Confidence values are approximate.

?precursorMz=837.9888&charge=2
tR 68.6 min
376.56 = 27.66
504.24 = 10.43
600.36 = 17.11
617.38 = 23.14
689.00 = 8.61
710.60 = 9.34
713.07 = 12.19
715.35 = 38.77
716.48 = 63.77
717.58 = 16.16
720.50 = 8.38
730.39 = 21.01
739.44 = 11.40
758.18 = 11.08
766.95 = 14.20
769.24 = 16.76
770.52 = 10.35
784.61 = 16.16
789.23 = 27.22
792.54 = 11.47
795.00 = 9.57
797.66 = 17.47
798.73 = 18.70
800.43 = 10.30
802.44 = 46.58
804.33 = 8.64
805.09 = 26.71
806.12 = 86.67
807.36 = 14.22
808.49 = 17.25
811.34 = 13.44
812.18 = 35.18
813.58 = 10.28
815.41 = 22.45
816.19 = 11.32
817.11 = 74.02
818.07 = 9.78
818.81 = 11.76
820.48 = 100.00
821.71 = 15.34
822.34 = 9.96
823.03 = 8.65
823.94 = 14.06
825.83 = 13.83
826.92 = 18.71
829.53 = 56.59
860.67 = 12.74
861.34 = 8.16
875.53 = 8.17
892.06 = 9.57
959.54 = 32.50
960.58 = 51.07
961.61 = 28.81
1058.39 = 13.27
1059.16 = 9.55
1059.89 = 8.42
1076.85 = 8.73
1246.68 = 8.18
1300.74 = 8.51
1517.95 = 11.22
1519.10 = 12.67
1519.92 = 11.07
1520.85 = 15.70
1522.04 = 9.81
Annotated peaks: y2 = 504.24, y3 = 617.38, y4 = 716.48, y6 = 960.58, b3 = 600.36, b4 = 715.35, b6 = 959.54, y4 13C = 717.58, y6 13C = 961.61
Peptide call: (tmt)-SLK(ac)DEDVLQK(tmt)
Match confidence: 0.99
Modifications: a TMT 6/10/11-plex tag on the N-terminus, acetylation on K3 and a TMT 6/10/11-plex tag on K10
Calculated mass: 1673.9605 Da
Precursor mass error: +1.5 ppm
Cleavages seen: 5 of 9
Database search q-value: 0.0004
From protein: Very-long-chain enoyl-CoA reductase (TECR, Q9NZ01)
Taxon: Homo sapiens
Measured neutral mass: 1673.963 Da

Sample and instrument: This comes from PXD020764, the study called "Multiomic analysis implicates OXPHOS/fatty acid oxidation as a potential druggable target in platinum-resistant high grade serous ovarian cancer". In terms of species, the sample is from Homo sapiens. Conditions of this sample: material: cells; health: high grade serous ovarian cancer; extract: acetyl-lysine peptide enrichment (acetylome); multiplexed conditions: cell line pairs (platinum-sensitive and resistant), carboplatin 8 h, 24 h or vehicle, plus bridge channel. Digest: trypsin. The peptide ions were fragmented by CID; the mass spectrometer was Orbitrap Fusion. Fragment m/z values are accurate only to about 0.5.